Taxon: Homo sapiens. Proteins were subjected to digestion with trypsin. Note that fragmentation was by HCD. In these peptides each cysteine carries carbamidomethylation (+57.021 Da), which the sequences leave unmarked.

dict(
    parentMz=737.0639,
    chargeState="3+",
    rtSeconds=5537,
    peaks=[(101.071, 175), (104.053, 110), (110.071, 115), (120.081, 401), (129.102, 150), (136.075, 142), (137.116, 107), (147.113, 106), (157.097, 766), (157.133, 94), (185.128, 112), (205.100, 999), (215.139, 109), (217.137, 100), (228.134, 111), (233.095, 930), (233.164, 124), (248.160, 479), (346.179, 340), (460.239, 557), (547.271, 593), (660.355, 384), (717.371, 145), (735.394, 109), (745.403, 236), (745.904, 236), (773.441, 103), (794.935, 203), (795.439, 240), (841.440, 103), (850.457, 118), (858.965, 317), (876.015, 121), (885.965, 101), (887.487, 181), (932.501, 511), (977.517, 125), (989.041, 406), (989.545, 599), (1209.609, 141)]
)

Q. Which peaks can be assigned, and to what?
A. y1 (147.113), y2 (248.160), y4 (460.239), y5 (547.271), y6 (660.355), y7 (773.441), y8 (887.487), y13^2+ (745.403), y14^2+ (794.935), y15^2+ (858.965), y16^2+ (932.501), y17^2+ (989.041), b2 (233.095), b3 (346.179), b10 (1209.609), y1-H2O (129.102), y15-NH3^2+ (850.457), a2 (205.100), int(VG) (157.097), int(QV) (228.134), imm Q (101.071), imm M (104.053), imm F (120.081), y13^2+ isotope (745.904), y14^2+ isotope (795.439), y17^2+ isotope (989.545)

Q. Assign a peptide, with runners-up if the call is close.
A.
1. TMLFQVGRFEINLISPDTK (very strong)

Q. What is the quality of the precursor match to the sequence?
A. That is an error of +3.9 ppm, since the calculated m/z is 737.0610.

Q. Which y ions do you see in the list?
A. y1, y2, y4, y5, y6, y7, y8, y13, y14, y15, y16 and y17.

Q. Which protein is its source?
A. TBC1 domain family member 4 (TBC1D4, O60343), residues 356 to 374.

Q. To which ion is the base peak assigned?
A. m/z 205.100, ion a2, the first 2 residues (TM), charge 1+, minus CO.